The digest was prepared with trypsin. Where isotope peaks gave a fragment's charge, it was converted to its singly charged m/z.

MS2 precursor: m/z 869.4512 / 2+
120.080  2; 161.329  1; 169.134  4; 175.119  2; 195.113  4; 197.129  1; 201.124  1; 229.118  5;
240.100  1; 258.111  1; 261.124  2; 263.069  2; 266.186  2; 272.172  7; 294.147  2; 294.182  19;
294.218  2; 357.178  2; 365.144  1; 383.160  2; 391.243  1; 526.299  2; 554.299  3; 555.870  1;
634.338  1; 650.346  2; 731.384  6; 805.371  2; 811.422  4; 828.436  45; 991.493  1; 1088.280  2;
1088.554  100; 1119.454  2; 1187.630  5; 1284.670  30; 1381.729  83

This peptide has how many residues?
Peptide length = 15 residues.

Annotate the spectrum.
175.12	y1
634.34	y5
731.38	y6
828.44	y7
991.49	y8
1088.55	y9
1187.63	y10
1284.67	y11
1381.73	y12
229.12	b2
357.18	b3
650.35	b6
811.42	y7-NH3
201.12	a2
169.13	int(PV-CO)
195.11	int(PP)
197.13	int(PV)
240.10	int(EQ-H2O)
258.11	int(EQ)
261.12	int(PY)
294.18	int(PPV)
554.30	int(PPVPY)

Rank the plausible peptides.
VEQPPVPYPPPYAQR
Posterior probability: 99%

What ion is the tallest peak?
The identity of the m/z 1088.554 peak is y9: the last 9 residues (PYPPPYAQR), charge 1+.